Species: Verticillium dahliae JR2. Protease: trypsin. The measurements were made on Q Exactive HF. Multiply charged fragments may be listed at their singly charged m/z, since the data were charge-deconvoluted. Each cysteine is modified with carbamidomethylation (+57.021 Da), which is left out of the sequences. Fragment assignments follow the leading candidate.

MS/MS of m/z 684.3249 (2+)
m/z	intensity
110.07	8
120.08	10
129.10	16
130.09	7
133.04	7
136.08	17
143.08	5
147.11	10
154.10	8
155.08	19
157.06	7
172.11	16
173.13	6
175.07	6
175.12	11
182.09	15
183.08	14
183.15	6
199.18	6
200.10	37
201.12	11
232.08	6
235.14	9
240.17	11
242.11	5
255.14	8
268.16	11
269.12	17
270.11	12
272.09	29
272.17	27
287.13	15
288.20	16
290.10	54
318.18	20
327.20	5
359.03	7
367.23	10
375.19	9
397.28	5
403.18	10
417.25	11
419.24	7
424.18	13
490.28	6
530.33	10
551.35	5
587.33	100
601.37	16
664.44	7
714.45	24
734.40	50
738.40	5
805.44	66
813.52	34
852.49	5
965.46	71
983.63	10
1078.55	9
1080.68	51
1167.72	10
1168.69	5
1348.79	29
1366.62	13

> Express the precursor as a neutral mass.
1366.635 Da, obtained as 2 × (m/z − 1.00728).

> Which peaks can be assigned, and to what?
immonium F 120.08, immonium C(cam) 133.04, b2-18 157.06, b2 175.07, y1 175.12, int(CA) 232.08, y2-17 255.14, b3-18 272.09, y2 272.17, b3 290.10, a4 375.19, b4 403.18, y3 419.24, y4 490.28, y5 587.33, y6 734.40, y7 805.44, y8 965.46, y9 1078.55

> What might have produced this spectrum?
  SSDLCAFPAFPR (0.99)

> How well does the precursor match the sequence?
Expected m/z 684.3243; deviation +0.9 ppm.

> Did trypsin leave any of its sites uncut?
No, none.

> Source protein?
Protein transport protein SEC24 (BJF96_g10004, A0A2J8DY81), residues 622 to 633.